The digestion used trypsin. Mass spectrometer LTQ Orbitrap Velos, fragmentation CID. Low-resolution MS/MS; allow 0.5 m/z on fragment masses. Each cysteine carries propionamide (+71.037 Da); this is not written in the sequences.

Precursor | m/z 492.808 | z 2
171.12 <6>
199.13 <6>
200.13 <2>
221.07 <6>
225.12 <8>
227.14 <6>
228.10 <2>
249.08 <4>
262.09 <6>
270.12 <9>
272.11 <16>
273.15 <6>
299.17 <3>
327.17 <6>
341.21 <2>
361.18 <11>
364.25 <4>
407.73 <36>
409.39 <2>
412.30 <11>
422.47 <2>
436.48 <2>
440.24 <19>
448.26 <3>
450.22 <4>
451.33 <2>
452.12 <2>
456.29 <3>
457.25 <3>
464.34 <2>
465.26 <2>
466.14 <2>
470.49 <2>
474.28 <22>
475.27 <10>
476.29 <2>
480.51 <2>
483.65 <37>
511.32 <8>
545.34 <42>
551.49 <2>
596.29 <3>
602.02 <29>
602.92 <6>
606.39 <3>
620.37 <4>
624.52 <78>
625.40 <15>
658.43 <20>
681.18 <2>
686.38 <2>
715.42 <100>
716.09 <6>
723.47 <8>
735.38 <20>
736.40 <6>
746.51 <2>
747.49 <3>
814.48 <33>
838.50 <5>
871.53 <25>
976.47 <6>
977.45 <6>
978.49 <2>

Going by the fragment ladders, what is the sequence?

Neutral mass 983.601 Da (precursor m/z 492.808, 2+).

We read the y series from the C-terminus, starting from water plus a proton (19.018):
y2 262.09: +243.07 = a gap that could be D + K/Q, or E + N, or G + W, or R + S
y3 361.18: +99.09 = V
y4 474.28: +113.10 = L/I
y5 545.34: +71.06 = A
y6 658.43: +113.09 = L/I
y7 715.42: +56.99 = G
y8 814.48: +99.06 = V
y9 871.53: +57.05 = G
From the last y ion to the whole peptide (MH+): 113.08 = L/I

b series, reading in from the N-terminus, initial value a proton (1.007):
b2 171.12: +170.11 = a gap that could be A + V, or G + L/I
b3 270.12: +99.00 = V
b4 327.17: +57.05 = G
b5 440.24: +113.07 = L/I
b6 511.32: +71.08 = A
b7 624.52: +113.20 = L/I
b8 723.47: +98.95 = V
b9 838.50: +115.03 = D
Going from the last b ion to the whole peptide (MH+ minus water): 128.10 = K/Q

The peptide in the match is LGVGLAIVDK, at 983.602 Da by calculation. Telling L from I or K from Q takes more than these masses.

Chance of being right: 0.99
Explained peaks: b2 = 171.12, y2 = 262.09, b3 = 270.12, a4 = 299.17, b4 = 327.17, y3 = 361.18, y8^2 = 407.73, a5 = 412.30, b5 = 440.24, y4-18 = 456.29, y4 = 474.28, precursor-18^2 = 483.65, b6 = 511.32, y5 = 545.34, b7-18 = 606.39, b7 = 624.52, b7+i = 625.40, y6 = 658.43, y7 = 715.42, b8 = 723.47, y8 = 814.48, b9 = 838.50, y9 = 871.53